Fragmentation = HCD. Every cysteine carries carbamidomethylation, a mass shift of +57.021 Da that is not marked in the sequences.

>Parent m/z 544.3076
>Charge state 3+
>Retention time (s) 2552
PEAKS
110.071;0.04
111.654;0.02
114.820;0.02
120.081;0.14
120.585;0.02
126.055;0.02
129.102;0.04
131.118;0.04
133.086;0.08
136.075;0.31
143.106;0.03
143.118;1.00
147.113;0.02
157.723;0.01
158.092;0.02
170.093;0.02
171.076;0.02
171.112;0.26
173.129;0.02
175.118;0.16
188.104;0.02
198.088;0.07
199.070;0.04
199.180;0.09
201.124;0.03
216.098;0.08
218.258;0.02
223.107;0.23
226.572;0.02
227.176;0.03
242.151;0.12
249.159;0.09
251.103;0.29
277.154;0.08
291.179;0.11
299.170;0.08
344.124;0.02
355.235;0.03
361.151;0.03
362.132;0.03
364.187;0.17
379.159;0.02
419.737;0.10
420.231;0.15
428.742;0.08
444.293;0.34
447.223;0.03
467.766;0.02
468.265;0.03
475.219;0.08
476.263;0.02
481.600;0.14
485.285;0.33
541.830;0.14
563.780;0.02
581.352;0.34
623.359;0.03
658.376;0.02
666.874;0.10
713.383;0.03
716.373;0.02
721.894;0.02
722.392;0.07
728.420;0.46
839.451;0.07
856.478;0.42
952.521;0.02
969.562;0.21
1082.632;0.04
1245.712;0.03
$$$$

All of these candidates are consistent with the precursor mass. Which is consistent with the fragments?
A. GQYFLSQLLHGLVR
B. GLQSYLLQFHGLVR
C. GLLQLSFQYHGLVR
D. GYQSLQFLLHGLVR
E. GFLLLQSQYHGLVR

Selected: B, GLQSYLLQFHGLVR. Matched b and y ions stand at 4 for A, 15 for B, 5 for C, 6 for D and 4 for E.

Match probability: 0.99
Fragment assignments: 110.071 (imm H) | 120.081 (imm F) | 136.075 (imm Y) | 143.118 (a2) | 158.092 (y1-NH3) | 171.112 (b2) | 175.118 (y1) | 188.104 (internal QS-CO) | 198.088 (internal QS-H2O) | 199.180 (internal LL-CO) | 216.098 (internal QS) | 223.107 (internal SY-CO) | 227.176 (internal LL) | 242.151 (internal LQ) | 249.159 (internal YL-CO) | 251.103 (internal SY) | 277.154 (internal YL) | 291.179 (y5^2+) | 299.170 (b3) | 355.235 (internal LLQ) | 361.151 (internal QSY-H2O) | 364.187 (internal SYL) | 379.159 (internal QSY) | 420.231 (y7-NH3^2+) | 428.742 (y7^2+) | 444.293 (y4) | 485.285 (y8^2+) | 541.830 (y9^2+) | 581.352 (y5) | 623.359 (y10^2+) | 666.874 (y11^2+) | 721.894 (y12-H2O^2+) | 722.392 (y12-NH3^2+) | 728.420 (y6) | 839.451 (y7-NH3) | 856.478 (y7) | 969.562 (y8) | 1245.712 (y10)